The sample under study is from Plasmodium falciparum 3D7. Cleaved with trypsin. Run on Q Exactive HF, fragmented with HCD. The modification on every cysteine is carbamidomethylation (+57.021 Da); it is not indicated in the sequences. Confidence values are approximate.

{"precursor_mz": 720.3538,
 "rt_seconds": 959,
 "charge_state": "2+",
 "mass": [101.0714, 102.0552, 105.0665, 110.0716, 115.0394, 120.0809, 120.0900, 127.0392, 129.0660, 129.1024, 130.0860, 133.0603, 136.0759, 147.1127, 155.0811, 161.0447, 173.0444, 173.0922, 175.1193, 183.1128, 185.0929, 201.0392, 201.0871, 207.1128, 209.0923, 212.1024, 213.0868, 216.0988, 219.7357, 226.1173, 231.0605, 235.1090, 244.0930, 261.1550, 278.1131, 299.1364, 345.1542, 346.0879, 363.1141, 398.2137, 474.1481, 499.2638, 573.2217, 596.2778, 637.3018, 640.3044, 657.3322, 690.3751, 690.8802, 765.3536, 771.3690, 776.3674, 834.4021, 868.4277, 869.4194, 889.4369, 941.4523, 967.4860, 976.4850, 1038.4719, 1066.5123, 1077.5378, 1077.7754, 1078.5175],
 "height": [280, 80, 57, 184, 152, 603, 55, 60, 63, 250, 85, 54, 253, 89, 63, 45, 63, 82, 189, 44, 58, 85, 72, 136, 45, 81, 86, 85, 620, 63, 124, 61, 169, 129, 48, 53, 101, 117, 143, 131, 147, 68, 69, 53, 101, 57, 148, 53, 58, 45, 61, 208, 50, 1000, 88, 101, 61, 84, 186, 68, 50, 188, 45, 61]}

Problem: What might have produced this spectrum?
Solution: FSQTSIYNTHNK
Match probability: 99%

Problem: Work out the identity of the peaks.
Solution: 147.11: y1, 261.16: y2, 398.21: y3, 499.26: y4, 776.37: y6, 889.44: y7, 976.49: y8, 1077.54: y9, 235.11: b2, 941.45: b8, 129.10: y1-H2O, 130.09: y1-NH3, 596.28: y5-NH3, 345.15: b3-H2O, 207.11: a2, 101.07: imm Q, 110.07: imm H, 120.08: imm F, 136.08: imm Y

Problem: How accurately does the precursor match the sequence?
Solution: Referenced to the computed m/z of 720.3493, the error is +6.2 ppm.

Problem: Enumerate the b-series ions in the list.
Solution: b2 and b8.

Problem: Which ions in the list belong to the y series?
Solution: y1, y2, y3, y4, y6, y7, y8 and y9.

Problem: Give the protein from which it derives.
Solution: Secreted ookinete protein, putative (PF3D7_0108700, Q8I255), residues 1004 to 1015.